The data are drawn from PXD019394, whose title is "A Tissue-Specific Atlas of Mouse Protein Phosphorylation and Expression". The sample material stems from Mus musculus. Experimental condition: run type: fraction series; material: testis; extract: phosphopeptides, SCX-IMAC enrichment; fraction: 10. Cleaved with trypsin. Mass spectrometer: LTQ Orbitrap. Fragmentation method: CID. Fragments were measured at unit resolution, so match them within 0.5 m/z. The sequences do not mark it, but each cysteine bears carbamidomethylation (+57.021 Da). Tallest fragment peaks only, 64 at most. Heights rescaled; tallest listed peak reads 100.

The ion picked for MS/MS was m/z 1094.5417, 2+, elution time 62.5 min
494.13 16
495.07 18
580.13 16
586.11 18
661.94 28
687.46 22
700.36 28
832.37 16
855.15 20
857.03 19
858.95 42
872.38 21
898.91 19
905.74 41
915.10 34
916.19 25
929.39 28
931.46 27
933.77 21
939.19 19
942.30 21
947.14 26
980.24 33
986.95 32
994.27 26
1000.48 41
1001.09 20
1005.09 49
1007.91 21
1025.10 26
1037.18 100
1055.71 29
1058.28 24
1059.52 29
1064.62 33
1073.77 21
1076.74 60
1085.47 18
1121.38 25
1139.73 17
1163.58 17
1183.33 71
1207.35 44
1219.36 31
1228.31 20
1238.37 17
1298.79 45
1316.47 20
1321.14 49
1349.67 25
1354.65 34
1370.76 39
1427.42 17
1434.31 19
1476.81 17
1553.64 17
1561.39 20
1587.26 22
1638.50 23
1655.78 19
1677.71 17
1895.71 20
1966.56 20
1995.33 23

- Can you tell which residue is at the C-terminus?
  K = lysine.

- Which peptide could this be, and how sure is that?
  GMTENEVEDKLTSFITVFK
Estimated probability: 99%

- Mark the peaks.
  494.13 y4 | 661.94 b6 | 942.30 y8 | 1000.48 y17^2+ | 1005.09 b9 | 1085.47 precursor-18^2+ | 1183.33 y10 | 1228.31 b11-18 | 1298.79 y11 | 1427.42 y12 | 1434.31 b13 | 1655.78 y14

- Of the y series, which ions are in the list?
  y4, y8, y10, y11, y12, y14 and y17.

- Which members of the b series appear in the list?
  b6, b9 and b13.